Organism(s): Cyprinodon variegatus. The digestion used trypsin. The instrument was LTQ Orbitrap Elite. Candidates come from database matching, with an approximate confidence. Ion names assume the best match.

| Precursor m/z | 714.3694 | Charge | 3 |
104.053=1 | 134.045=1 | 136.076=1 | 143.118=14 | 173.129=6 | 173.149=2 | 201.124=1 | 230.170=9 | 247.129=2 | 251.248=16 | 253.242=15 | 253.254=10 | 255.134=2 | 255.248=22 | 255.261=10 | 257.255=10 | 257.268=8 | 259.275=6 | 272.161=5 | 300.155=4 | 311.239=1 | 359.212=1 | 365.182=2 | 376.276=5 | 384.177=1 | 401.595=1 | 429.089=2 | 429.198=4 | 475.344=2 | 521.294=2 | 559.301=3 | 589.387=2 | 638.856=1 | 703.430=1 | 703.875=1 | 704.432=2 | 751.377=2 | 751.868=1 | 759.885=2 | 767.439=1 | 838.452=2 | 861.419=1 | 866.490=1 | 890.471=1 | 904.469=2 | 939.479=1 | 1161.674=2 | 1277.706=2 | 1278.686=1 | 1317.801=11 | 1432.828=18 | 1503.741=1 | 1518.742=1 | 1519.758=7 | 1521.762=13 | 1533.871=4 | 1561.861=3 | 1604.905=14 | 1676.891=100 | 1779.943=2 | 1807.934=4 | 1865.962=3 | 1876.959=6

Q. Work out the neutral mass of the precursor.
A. First m/z − 1.00728, then × 3: 2140.086 Da.

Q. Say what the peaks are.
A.
- y1, 134.045
- y2, 247.129
- b1, 359.212
- b5, 1317.801
- b6, 1432.828
- b7, 1561.861
- b8, 1676.891
- b9, 1807.934
- b9 2+, 904.469
- b10-H2O, 1876.959
- b10-NH3 2+, 939.479
- a7, 1533.871
- a9, 1779.943
- immonium M, 104.053
- tag ion, 230.170

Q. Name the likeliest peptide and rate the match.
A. [TMT6plex]-EK[TMT6plex]K[TMT6plex]EDDEDMSLD [confident, 99%]

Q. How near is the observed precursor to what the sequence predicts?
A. The mass error is +2.3 ppm, as the calculated m/z is 714.3677.